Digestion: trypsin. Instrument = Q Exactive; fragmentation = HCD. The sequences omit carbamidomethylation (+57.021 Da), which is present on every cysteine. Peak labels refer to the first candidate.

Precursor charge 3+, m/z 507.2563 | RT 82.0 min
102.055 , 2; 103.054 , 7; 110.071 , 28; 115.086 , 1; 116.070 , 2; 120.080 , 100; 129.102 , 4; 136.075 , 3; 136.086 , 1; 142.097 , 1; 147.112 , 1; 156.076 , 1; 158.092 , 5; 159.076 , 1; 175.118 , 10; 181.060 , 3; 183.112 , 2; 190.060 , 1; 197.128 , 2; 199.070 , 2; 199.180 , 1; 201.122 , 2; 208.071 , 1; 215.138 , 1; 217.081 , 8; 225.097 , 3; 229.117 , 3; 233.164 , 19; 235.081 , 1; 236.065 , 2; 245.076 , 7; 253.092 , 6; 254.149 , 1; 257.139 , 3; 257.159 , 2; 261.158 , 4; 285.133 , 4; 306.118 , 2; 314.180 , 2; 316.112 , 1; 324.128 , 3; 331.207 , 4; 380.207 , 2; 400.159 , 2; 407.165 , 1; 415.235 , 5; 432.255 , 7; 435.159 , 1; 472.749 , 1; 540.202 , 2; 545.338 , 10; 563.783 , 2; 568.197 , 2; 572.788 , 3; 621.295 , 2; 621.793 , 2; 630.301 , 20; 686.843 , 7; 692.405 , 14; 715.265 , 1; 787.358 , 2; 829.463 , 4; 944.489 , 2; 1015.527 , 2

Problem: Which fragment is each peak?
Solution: 175.118 = y1+, 331.207 = y3+, 432.255 = y4+, 545.338 = y5+, 692.405 = y6+, 829.463 = y7+, 415.235 = y7++, 944.489 = y8+, 472.749 = y8++, 1015.527 = y9+, 572.788 = y10++, 630.301 = y11++, 686.843 = y12++, 261.158 = b2+, 158.092 = y1-NH3+, 257.159 = y2-NH3+, 314.180 = y3-NH3+, 563.783 = y10-H2O++, 621.295 = y11-H2O++, 621.793 = y11-NH3++, 233.164 = a2+, 159.076 = internal-TG, 197.128 = internal-LT-H2O, 201.122 = internal-LD-CO, 215.138 = internal-LT, 217.081 = internal-DE-CO, 225.097 = internal-DH-CO, 229.117 = internal-LD, 245.076 = internal-DE, 253.092 = internal-DH, 257.139 = internal-HF-CO, 285.133 = internal-HF, 316.112 = internal-DEA, 324.128 = internal-ADH, 400.159 = internal-DHF, 102.055 = imm E, 110.071 = imm H, 120.080 = imm F

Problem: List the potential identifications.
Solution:
1. FLDEADHFLTGVR 0.99

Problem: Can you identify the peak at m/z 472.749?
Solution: That's y8++ at m/z 472.749, in other words the last 8 residues (DHFLTGVR), charge 2+.

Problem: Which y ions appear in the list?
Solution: y1, y3, y4, y5, y6, y7, y8, y9, y10, y11 and y12.